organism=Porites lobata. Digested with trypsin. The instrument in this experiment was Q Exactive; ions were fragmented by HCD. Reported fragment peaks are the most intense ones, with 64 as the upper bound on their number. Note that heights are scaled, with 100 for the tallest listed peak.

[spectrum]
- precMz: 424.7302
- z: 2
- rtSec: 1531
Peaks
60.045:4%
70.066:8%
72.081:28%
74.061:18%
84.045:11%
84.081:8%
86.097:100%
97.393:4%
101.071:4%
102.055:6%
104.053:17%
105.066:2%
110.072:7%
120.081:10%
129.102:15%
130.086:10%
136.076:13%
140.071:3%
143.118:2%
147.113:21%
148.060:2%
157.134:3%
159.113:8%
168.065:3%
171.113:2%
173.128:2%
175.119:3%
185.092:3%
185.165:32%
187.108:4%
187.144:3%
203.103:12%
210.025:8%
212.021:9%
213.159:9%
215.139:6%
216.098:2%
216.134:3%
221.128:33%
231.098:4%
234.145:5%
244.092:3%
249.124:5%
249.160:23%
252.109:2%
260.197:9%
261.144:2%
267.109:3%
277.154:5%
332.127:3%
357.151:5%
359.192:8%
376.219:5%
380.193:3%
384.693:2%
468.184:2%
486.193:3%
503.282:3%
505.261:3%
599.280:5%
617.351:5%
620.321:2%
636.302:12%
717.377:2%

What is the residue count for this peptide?
Number of residues: 8.

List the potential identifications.
IVMEAASK - 98%

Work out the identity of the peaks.
immonium S 60.045
immonium V 72.081
immonium E-H2O 84.045
immonium K-NH3 84.081
immonium L/I 86.097
immonium E 102.055
immonium M 104.053
y1-H2O 129.102
y1-NH3 130.086
y1 147.113
a2 185.165
b2 213.159
y2-H2O 216.134
y2 234.145
internal MEA 332.127
y4-NH3 359.192
y4 376.219
y5 505.261
y6 636.302

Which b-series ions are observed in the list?
b2.

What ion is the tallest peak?
m/z 86.097: immonium L/I, the immonium ion of leucine or isoleucine.

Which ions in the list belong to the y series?
y1, y2, y4, y5 and y6.